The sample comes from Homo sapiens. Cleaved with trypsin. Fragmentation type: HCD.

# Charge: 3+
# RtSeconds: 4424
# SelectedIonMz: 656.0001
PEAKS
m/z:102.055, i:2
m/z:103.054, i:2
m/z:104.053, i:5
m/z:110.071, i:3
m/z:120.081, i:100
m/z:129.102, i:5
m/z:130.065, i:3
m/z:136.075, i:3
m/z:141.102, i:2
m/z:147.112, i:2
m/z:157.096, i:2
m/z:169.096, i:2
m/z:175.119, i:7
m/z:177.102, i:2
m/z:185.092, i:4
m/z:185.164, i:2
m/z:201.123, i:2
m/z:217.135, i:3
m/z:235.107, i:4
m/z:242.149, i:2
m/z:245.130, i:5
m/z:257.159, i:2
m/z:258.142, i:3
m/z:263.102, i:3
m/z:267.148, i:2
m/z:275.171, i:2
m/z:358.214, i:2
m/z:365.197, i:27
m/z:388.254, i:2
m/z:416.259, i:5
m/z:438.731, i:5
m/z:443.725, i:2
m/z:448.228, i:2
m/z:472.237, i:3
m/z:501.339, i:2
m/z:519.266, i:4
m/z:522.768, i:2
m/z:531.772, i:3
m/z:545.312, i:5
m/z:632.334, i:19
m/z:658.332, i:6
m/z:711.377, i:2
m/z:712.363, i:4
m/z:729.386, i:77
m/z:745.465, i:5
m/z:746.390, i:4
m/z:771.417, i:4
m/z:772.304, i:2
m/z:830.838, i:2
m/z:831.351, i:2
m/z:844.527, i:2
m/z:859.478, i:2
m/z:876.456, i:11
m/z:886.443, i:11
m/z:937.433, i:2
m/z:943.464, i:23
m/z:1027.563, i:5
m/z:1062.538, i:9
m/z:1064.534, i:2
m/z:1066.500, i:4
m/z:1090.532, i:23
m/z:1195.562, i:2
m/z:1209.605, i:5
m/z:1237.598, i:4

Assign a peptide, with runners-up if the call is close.
C[Carbamidomethyl]LRDILDGFFPSELQR (near certain, 99%)

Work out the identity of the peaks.
102.06 -> Imm-E, 120.08 -> Imm-F, 157.10 -> int(PS-CO), 175.12 -> y(1), 185.09 -> int(PS), 217.14 -> int(FP-CO), 242.15 -> int(LQ), 245.13 -> int(FP), 365.20 -> y(6)^2, 416.26 -> y(3), 438.73 -> y(7)^2, 443.73 -> b(7)^2, 472.24 -> b(8)^2, 531.77 -> y(9)-H2O^2, 632.33 -> y(5), 658.33 -> b(5), 711.38 -> y(12)^2, 712.36 -> y(6)-NH3, 729.39 -> y(6), 771.42 -> b(6), 876.46 -> y(7), 886.44 -> b(7), 943.46 -> b(8), 1062.54 -> y(9)-H2O, 1090.53 -> b(9), 1195.56 -> y(10), 1209.61 -> a(10), 1237.60 -> b(10)

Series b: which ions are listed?
b5, b6, b7, b8, b9 and b10.

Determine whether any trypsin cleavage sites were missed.
Total missed: 1 (after R3).

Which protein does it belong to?
UBX domain-containing protein 11 (UBXN11, Q5T124), residues 260 to 275.

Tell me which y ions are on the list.
y1, y3, y5, y6, y7, y10 and y12.